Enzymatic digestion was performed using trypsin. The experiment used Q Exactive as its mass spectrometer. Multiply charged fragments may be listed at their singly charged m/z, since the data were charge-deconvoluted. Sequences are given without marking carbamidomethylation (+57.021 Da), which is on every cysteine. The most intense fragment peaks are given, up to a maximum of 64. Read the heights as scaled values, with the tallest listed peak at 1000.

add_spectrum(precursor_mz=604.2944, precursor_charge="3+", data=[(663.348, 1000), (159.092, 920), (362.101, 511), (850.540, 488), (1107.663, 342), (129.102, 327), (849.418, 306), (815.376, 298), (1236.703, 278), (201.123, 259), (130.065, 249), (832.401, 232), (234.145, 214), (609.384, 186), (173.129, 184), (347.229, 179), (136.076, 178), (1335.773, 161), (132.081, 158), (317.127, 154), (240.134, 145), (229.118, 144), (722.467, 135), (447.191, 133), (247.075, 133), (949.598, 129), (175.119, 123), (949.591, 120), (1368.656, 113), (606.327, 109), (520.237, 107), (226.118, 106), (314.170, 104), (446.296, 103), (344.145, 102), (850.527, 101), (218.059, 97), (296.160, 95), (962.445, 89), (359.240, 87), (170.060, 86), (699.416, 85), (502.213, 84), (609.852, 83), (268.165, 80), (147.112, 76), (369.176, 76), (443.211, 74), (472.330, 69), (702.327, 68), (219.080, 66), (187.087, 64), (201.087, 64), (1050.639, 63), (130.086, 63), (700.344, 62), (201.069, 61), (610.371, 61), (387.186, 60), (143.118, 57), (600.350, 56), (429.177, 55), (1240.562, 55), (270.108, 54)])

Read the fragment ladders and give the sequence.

A precursor at m/z 604.2944 with charge 3+ means a neutral mass of 1809.861 Da.

y series | from C-terminus | start H2O + H+ (19.018):
y1 147.112: +128.094 = K
y2 234.145: +87.033 = S
y3 347.229: +113.084 = L/I
y4 446.296: +99.067 = V
y5 606.327: +160.031 = C(+57.02)
y6 663.348: +57.021 = G
y7 849.418: +186.070 = W
y? 1240.562: +391.144 = a gap, left open
y? 1368.656: +128.094 = K
From the last y ion up to MH+: 442.21 = a gap, left open

b series | from N-terminus | start H+ (1.007):
b2 201.087: +200.080 = a gap (could be A + E, in either order)
b3 314.170: +113.083 = L/I
b4 443.211: +129.041 = E
b6 700.344: +257.133 = a gap (could be A + W, or E + K, or R + T, in either order)
b7 815.376: +115.032 = D
b8 962.445: +147.069 = F

Between the cleavages of b 700.344 and y 1240.562, by the precursor mass: 129.03 = E

Putting the steps together: <gap 200.080>LEKEDFWGCVLSK. This is not a full sequence. I and L are not distinguished.

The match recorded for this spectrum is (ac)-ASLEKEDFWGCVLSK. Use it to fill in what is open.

200.080 = (ac)-AS (calculated 200.080)
Total: 1809.861 Da calculated, 1809.861 Da from the precursor.

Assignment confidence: almost certain, 99%
Peak labels:
129.102 → y1-H2O
130.086 → y1-NH3
147.112 → y1
159.092 → imm W
201.087 → b2
234.145 → y2
296.160 → b3-H2O
314.170 → b3
317.127 → int GCV
347.229 → y3
369.176 → int EKE-H2O
387.186 → int EKE
443.211 → b4
446.296 → y4
502.213 → int EKED
520.237 → int KEDF
606.327 → y5
663.348 → y6
700.344 → b6
815.376 → b7
832.401 → y7-NH3
849.418 → y7
962.445 → b8
1240.562 → y10
1368.656 → y11